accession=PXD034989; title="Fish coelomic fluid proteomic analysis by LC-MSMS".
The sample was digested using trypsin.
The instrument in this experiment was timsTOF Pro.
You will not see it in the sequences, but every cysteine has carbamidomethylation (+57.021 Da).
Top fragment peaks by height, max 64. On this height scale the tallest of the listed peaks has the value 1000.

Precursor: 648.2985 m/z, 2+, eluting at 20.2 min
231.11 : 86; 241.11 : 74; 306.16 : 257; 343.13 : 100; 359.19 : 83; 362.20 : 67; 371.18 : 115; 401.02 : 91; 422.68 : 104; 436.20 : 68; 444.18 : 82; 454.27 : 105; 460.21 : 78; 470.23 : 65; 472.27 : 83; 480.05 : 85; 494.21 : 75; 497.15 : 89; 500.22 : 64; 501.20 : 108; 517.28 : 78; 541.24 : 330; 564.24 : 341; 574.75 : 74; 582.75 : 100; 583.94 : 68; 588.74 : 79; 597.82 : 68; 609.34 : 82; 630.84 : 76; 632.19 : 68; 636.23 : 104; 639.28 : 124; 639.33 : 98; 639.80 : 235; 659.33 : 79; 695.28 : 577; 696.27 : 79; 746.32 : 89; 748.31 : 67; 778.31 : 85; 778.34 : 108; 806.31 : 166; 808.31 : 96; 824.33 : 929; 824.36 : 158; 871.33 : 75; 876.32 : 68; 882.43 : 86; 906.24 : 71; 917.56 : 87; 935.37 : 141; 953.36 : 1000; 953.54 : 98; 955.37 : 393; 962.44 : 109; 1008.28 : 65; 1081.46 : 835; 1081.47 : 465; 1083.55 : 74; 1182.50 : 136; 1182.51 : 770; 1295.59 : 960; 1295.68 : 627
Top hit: ITKEEMEEMR 0.99
PTMs: none; Molecular formula: C52H90N14O20S2; Monoisotopic mass: 1294.5897 Da; Matched intensity: 57%; Bond coverage: 7 of 9; Protein: Plastin-3 (pls3, A0A8D0AUY4); Neutral mass: 1294.582 Da; Order taken from the database: M9-R10
Matched peaks:
ion	m/z
y7+	953.36
parent+	1295.59
y6+	824.33
y8+	1081.46
y9+	1182.51
y5+	695.28
y4+	564.24
y8++	541.24
y2+	306.16
parent-NH3++	639.80
y6-H2O+	806.31
y7-H2O+	935.37
parent-H2O++	639.28
b4-H2O+	454.27
y9-H2O++	582.75
internal-TKE	359.19
b4+	472.27